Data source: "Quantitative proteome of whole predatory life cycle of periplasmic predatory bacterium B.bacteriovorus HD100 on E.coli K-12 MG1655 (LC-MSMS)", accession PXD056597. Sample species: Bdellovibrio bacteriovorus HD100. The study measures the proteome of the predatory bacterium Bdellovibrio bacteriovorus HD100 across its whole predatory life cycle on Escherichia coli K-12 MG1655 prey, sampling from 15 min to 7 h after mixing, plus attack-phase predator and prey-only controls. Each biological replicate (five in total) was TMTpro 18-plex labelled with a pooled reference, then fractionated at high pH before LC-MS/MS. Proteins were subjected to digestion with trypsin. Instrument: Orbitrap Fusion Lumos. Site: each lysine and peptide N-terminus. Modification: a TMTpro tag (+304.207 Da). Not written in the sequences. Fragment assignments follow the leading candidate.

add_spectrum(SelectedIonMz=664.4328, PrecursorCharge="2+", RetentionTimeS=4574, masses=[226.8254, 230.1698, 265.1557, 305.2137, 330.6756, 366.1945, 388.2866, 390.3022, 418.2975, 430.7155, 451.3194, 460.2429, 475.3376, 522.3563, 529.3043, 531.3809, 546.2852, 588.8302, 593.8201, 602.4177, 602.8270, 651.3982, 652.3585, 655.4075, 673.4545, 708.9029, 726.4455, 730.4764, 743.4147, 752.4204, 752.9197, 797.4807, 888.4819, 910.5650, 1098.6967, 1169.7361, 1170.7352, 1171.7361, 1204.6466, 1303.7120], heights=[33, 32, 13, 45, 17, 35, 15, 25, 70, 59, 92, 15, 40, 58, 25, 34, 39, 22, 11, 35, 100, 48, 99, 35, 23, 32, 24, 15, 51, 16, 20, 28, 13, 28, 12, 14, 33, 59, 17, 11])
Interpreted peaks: 451.32 (y1 +K), 655.41 (y3 +GF), 726.45 (y4 +A), 797.48 (y5 +A), 910.57 (y6 +L), 418.30 (b1 +L), 531.38 (b2 +L), 602.42 (b3 +A), 673.45 (b4 +A), 730.48 (b5 +G), 390.30 (a1), 305.21 (tag ion)
Interpretation: LLAAGFK
Certainty: 99%
Could also be: none found
Calculated monoisotopic mass: 1326.8521 Da
Precursor error: -0.8 ppm
From protein: DNA mismatch repair protein MutS (mutS, Q6MLQ3)
Protein's organism: Bdellovibrio bacteriovorus
Observed mass: 1326.851 Da
Order not fixed by the main ion series: none